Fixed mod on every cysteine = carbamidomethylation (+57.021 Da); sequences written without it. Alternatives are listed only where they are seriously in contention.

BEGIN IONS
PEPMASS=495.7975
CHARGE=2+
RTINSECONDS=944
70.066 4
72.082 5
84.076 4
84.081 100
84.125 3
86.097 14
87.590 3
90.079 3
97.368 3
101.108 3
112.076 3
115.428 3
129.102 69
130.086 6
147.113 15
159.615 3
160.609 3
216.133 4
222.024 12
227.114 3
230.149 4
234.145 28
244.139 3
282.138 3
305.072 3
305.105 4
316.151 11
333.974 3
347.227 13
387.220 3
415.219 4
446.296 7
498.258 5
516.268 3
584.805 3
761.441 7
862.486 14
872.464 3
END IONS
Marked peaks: 147.113 is y1+ +K | 234.145 is y2+ +S | 347.227 is y3+ +I | 446.296 is y4+ +V | 761.441 is y7+ +VTD | 862.486 is y8+ +T | 230.149 is b2+ +KT | 129.102 is y1-H2O+ | 130.086 is y1-NH3+ | 216.133 is y2-H2O+ | 101.108 is a1+ | 316.151 is int VTD | 415.219 is int VTDV | 72.082 is Imm-V | 84.081 is Imm-K-NH3 | 86.097 is Imm-L/I
Candidate: KTVTDVISK
Estimated confidence: 99%
Chemical formula: C43H79N11O15
Calculated mass: 989.5757 Da
Mass error: +4.8 ppm
Matched intensity: 79%
Backbone bonds with an ion: 6 of 8
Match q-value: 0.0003

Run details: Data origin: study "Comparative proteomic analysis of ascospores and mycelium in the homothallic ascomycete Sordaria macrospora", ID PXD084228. The analysed material came from Sordaria macrospora. Sample conditions: genotype: wild type; medium: SWG medium. The peptides result from digestion with trypsin. Tandem mass spectra were obtained on Q Exactive HF by means of HCD fragmentation.